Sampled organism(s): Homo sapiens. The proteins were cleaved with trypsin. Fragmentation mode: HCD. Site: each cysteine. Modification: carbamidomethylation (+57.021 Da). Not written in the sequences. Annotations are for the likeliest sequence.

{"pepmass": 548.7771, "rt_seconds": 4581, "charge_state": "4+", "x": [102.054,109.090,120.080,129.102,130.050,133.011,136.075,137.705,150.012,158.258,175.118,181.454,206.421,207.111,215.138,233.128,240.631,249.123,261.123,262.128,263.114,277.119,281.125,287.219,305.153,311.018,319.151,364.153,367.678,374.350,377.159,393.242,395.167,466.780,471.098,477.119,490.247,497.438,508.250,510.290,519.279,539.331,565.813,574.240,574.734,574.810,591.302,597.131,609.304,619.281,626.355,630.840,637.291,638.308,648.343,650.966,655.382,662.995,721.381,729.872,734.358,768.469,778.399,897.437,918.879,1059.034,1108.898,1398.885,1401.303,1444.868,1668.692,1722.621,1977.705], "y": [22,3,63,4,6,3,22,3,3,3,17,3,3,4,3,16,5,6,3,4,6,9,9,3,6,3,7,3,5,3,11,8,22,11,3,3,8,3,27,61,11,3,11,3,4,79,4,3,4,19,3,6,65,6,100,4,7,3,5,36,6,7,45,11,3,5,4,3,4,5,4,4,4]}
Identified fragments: 175.118 [y1] | 393.242 [y6++] | 466.780 [y7++] | 510.290 [y8++] | 574.810 [y9++] | 648.343 [y10++] | 729.872 [y11++] | 778.399 [y12++] | 519.279 [y12+++] | 281.125 [b2] | 395.167 [b3] | 508.250 [b4] | 637.291 [b5] | 319.151 [b5++] | 734.358 [b6] | 367.678 [b6++] | 565.813 [y9-H2O++] | 263.114 [b2-H2O] | 377.159 [b3-H2O] | 490.247 [b4-H2O] | 619.281 [b5-H2O] | 233.128 [PY-CO internal] | 249.123 [FE-CO internal] | 261.123 [PY internal] | 277.119 [FE internal] | 102.054 [imm(E)] | 120.080 [imm(F)] | 136.075 [imm(Y)]
Suggested sequence: (ac)-THNLEPYFESFINNLRR, 0.99
Modified residues: acetylation on the N-terminus; Calculated mass: 2191.0811 Da; Precursor error: -0.8 ppm; Bond coverage: 11 of 16; Protein match: Keratin, type II cytoskeletal 1 (KRT1, P04264); Protein's organism: Homo sapiens; Neutral mass: 2191.079 Da